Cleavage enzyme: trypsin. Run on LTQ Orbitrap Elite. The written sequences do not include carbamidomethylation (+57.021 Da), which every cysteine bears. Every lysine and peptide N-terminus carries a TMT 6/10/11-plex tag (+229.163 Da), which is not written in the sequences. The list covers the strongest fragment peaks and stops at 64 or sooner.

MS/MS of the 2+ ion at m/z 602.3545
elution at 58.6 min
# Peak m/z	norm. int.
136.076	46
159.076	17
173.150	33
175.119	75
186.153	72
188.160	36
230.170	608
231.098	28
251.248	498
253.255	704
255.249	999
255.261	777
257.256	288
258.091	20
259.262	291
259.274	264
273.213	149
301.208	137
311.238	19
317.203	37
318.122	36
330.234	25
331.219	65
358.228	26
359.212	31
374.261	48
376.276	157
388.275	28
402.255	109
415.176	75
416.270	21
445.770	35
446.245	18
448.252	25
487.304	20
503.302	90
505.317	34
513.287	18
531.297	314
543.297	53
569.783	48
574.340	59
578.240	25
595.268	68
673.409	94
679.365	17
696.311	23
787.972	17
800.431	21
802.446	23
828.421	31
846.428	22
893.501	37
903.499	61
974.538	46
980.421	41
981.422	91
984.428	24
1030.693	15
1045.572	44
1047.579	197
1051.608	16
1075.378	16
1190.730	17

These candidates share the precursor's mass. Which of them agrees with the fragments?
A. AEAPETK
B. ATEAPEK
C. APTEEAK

ATEAPEK (B).

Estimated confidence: 0.98
Fragment annotation: 230.170 tag ion, 273.213 a1, 301.208 b1, 374.261 a2, 376.276 y1, 402.255 b2, 487.304 y2-18, 503.302 a3, 505.317 y2, 513.287 b3-18, 531.297 b3, 673.409 y4, 802.446 y5, 903.499 y6